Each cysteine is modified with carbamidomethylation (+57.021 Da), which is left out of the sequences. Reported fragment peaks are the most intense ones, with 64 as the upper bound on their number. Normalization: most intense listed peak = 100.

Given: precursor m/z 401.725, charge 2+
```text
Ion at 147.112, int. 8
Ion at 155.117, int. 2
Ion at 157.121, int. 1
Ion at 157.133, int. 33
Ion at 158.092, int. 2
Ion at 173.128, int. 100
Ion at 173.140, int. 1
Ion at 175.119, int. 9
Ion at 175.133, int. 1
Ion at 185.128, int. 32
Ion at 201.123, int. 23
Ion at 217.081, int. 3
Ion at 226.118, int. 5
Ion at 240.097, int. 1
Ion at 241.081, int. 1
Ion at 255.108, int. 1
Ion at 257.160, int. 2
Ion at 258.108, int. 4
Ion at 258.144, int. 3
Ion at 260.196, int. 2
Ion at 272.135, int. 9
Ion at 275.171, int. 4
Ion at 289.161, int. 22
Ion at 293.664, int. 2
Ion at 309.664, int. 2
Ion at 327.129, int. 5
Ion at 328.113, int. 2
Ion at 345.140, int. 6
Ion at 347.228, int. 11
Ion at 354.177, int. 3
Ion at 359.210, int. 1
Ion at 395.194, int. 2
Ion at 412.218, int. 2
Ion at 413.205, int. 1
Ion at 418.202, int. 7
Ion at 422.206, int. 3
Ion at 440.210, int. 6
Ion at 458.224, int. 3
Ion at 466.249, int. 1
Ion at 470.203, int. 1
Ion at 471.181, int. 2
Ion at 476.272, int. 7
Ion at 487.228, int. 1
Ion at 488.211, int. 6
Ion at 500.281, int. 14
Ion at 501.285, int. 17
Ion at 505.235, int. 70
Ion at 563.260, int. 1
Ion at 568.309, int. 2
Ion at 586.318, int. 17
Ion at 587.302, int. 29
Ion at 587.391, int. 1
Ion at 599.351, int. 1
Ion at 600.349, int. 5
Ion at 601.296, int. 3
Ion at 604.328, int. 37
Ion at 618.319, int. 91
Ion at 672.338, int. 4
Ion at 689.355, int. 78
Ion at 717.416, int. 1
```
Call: IAISENR [0.99]
Modified residues: none
Elemental formula: C33H59N11O12
Backbone bonds with an ion: 6 of 6
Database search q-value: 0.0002
Residues whose order the peaks leave open: none
Ion assignments:
* 157.13 = a2
* 158.09 = y1-NH3
* 173.13 = internal IS-CO
* 175.12 = y1
* 185.13 = b2
* 201.12 = internal IS
* 217.08 = internal SE
* 272.14 = y2-NH3
* 289.16 = y2
* 309.66 = y5++
* 418.20 = y3
* 487.23 = y4-H2O
* 488.21 = y4-NH3
* 505.24 = y4
* 601.30 = y5-NH3
* 618.32 = y5
* 689.36 = y6

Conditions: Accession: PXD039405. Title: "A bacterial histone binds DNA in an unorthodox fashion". Sample conditions: organism: Bdellovibrio bacteriovorus; material: cells; extract: whole cell extract; method: Q Exactive, HCD, 120 min gradient. Digestion was done with trypsin. These are HCD spectra.